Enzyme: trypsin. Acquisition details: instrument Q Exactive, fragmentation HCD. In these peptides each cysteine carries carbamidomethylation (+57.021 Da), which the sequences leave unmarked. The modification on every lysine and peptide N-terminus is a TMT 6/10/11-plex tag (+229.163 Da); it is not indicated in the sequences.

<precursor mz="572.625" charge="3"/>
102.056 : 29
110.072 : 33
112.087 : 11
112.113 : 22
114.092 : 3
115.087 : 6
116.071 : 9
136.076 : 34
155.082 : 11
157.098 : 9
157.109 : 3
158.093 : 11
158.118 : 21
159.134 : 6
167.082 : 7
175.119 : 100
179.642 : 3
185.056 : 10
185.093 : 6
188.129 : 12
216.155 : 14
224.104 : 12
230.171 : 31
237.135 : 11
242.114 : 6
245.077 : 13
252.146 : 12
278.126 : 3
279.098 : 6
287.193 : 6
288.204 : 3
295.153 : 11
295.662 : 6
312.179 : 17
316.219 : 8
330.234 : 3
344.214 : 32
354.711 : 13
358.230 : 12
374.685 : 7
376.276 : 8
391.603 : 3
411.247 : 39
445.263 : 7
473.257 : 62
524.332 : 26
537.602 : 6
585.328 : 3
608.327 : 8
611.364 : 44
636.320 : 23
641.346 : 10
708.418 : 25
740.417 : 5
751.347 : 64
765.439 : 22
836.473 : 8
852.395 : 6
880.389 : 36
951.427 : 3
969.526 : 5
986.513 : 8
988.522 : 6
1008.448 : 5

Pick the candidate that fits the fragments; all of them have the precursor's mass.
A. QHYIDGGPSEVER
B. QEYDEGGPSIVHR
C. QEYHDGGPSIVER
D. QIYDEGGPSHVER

Selected: B, QEYDEGGPSIVHR. Matching the b and y ions to the spectrum gives 2 for A, 11 for B, 2 for C and 2 for D.

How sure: 0.99
Ions assigned: y1 (175.119) | y5 (611.364) | y3 (411.247) | imm Y (136.076) | imm H (110.072) | intact tag (230.171) | imm E (102.056) | y4 (524.332) | y6 (708.418) | y7 (765.439) | y2 (312.179) | y6(2+) (354.711) | b1 (358.230) | GPS-H2O internal (224.104) | y1-NH3 (158.093) | y2-NH3 (295.153) | imm R-NH3 (112.087) | GPS internal (242.114) | b7 (1008.448) | a1 (330.234) | y1-H2O (157.109) | b6 (951.427)